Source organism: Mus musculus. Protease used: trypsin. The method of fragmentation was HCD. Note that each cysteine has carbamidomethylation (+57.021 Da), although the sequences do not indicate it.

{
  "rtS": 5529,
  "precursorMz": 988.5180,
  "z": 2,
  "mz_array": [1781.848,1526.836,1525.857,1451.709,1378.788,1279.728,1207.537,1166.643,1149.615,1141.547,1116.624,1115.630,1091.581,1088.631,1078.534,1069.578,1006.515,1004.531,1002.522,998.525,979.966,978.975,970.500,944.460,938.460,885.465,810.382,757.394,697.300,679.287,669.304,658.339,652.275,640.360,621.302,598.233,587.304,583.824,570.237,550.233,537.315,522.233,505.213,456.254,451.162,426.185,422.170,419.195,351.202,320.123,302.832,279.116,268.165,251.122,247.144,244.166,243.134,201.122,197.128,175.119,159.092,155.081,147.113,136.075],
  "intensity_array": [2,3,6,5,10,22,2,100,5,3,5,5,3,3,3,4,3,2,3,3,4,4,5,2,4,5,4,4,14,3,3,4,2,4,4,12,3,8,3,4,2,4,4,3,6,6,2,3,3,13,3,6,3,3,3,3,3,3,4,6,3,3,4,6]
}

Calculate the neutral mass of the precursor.
1975.021 Da, obtained as 2 × (m/z − 1.00728).

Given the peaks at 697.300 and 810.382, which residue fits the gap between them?
The gap comes to 113.082. The residue that fits is leucine or isoleucine (L/I), residue mass 113.084.

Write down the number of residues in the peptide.
It has 17 residues.

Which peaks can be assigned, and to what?
ion	m/z
y1 +R	175.119
y4 +HFQ	587.304
y5 +A	658.339
y7 +QV	885.465
y9 +AL	1069.578
y10 +P	1166.643
y10(2+)	583.824
y11 +I	1279.728
y11(2+)	640.360
y12 +V	1378.788
y13 +F	1525.857
b3 +GDF	320.123
b4 +M	451.162
b5 +F	598.233
b6 +V	697.300
b7 +I	810.382
y10-NH3	1149.615
b6-H2O	679.287
a5	570.237
a6	669.304
int(FV)	247.144
int(FM-CO)	251.122
int(FM)	279.116
int(FMF)	426.185

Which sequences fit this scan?
1) GDFMFVIPALQVAHFQR (99%)